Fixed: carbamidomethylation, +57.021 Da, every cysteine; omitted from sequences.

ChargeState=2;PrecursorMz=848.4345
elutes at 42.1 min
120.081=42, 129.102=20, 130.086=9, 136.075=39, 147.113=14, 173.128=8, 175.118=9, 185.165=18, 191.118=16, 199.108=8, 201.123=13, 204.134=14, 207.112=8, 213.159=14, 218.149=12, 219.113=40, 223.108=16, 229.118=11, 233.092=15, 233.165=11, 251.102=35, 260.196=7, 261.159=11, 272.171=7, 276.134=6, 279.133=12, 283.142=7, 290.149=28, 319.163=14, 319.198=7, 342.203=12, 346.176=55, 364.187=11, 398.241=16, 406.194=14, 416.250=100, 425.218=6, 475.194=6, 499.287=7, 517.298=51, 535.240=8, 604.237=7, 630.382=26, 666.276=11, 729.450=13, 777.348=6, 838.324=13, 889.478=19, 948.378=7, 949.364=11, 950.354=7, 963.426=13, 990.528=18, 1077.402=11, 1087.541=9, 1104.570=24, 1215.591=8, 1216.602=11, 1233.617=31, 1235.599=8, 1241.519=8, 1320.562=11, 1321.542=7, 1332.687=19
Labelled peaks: y1-H2O 129.102, y1-NH3 130.086, immonium Y 136.075, y1 147.113, int. IV-CO 185.165, int. TP 199.108, y2-NH3 201.123, int. IV 213.159, y2 218.149, a2 223.108, int. VE 229.118, b2-H2O 233.092, b2 251.102, y3 319.198, int. IVE 342.203, b3-H2O 346.176, b3 364.187, y4-H2O 398.241, y4 416.250, int. NTCV 475.194, y5-H2O 499.287, y5 517.298, y6 630.382, y7 729.450, y8 889.478, y9 990.528, y10-NH3 1087.541, y10 1104.570, y11 1233.617, y12 1332.687
Top hit: YSIVENTCVITPTAK 99%
Modifications: only the fixed ones
Calculated monoisotopic mass: 1694.8549 Da
Cleavages seen: 13 of 14
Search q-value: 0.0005
Peptide ends: one end was not made by the enzyme
Residues whose order the peaks leave open: Y1-S2

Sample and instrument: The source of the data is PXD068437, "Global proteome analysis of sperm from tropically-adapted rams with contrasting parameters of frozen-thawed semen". Organism of origin: Ovis aries. Conditions of this sample: strain: hair sheep. For digestion, trypsin was used. Instrument used: Q Exactive Plus.